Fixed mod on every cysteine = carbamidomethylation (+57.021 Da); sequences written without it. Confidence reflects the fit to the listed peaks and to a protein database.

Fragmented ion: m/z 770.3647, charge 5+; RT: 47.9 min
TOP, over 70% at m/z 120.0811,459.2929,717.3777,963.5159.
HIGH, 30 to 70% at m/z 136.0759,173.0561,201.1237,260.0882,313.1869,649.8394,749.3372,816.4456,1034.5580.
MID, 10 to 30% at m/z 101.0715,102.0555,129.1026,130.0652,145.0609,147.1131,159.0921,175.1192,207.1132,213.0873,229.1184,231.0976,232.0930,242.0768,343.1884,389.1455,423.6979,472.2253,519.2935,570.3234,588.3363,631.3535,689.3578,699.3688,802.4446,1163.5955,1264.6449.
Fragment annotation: 147.1131: y1; 459.2929: y4; 588.3363: y5; 717.3777: y6; 816.4456: y7; 963.5159: y8; 1034.5580: y9; 1163.5955: y10; 1264.6449: y11; 173.0561: b2; 260.0882: b3; 749.3372: b6; 423.6979: b7^2; 472.2253: b8^2; 129.1026: y1-H2O; 570.3234: y5-H2O; 699.3688: y6-H2O; 242.0768: b3-H2O; 389.1455: b4-H2O; 145.0609: a2; 232.0930: a3; 201.1237: int VE-CO; 213.0873: int ET-H2O; 229.1184: int VE; 231.0976: int ET; 313.1869: int PSK; 343.1884: int WR; 519.2935: int PPPLN; 101.0715: immonium Q; 102.0555: immonium E; 120.0811: immonium F; 136.0759: immonium Y; 159.0921: immonium W
Candidate: N[Deamidated]GSFWRPPPLNPYLHGM[Oxidation]SEEQETEAFVEEPSKK [fairly high, 85%]; alternatively another sequence or form [very low, 15%]
Modified residues: deamidation on N1 and oxidation on M17 | Calculated monoisotopic mass: 3846.7836 Da | Error: +0.9 ppm | Explained intensity: 89% | Species: Homo sapiens | Stretches of unproven order: N1-G2, F4-R6, P9-E22, P30-K32

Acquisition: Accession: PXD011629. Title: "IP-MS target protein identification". Experimental condition: material: SDS-PAGE gel band of immunoprecipitate; treatment: immunoprecipitation with monoclonal antibody; extract: antibody pull-down, in-gel digest. Peptides were generated by digestion with trypsin. Fragmentation used: HCD.